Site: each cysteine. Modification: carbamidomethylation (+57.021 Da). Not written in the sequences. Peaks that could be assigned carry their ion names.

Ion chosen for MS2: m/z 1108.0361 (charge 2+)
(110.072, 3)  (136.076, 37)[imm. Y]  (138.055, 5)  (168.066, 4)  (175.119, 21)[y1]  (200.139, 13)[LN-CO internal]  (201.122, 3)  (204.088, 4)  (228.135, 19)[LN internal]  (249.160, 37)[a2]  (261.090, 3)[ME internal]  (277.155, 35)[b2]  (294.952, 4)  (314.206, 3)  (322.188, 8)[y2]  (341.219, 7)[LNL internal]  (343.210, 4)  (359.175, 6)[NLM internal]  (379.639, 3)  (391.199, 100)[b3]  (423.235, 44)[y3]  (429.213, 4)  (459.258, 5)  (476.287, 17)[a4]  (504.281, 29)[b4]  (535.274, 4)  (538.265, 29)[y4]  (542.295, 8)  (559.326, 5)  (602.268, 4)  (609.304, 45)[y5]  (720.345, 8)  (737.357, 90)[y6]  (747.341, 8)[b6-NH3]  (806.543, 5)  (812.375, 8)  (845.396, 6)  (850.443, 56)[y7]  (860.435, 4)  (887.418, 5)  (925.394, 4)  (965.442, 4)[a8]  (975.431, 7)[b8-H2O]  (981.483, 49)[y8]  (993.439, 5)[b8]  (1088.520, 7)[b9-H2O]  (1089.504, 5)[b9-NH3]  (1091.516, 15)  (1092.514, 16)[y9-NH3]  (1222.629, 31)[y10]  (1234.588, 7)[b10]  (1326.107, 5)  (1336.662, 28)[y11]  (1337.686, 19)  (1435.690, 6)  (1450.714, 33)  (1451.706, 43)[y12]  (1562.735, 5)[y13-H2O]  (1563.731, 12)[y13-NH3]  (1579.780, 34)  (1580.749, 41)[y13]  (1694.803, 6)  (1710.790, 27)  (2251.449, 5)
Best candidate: YLNLMEN(deam)NIQMIQADTFR
Estimated probability: 90%
Alternative assignments: YLNLMENNIQMIQADTFR selected as M+1, 5%
Formula: C96H151N25O31S2; Calculated mass: 2214.0449 Da; Error: +5.7 ppm; Explained intensity: 77%; Bond coverage: 15 of 17; Precursor neutral mass: 2214.058 Da; Stretches of unproven order: Y1-L2, I9-Q10

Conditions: The biological source of the sample is Homo sapiens. The proteins underwent trypsin digestion. Fragmentation: HCD.